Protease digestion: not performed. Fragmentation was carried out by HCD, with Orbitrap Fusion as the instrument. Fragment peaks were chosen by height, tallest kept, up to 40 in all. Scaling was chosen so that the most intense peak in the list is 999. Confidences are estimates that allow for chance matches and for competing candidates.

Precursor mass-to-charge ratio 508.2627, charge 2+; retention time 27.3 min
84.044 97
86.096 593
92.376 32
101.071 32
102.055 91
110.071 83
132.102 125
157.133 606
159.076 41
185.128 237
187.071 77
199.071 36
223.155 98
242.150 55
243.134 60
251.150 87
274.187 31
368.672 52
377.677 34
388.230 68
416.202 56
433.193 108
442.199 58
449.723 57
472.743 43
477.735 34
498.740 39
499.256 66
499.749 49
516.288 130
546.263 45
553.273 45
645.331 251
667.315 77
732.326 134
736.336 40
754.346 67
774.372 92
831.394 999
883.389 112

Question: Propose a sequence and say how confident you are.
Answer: ALGEEQNRV 99%

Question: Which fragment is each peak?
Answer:
274.187,y2+
388.230,y3+
516.288,y4+
645.331,y5+
774.372,y6+
831.394,y7+
416.202,y7++
472.743,y8++
185.128,b2+
242.150,b3+
449.723,b8++
157.133,a2+
499.256,precursor-H2O++
499.749,precursor-NH3++
159.076,int(GE-CO)
187.071,int(GE)
84.044,immonium E-H2O
86.096,immonium L/I
101.071,immonium Q
102.055,immonium E
Likely also present: HISSQNSEL, charge 2, m/z 507.75; its peaks: y1+ 132.102, b2+ 251.150, b5+ 553.273, b6+ 667.315, b7+ 754.346, b8+ 883.389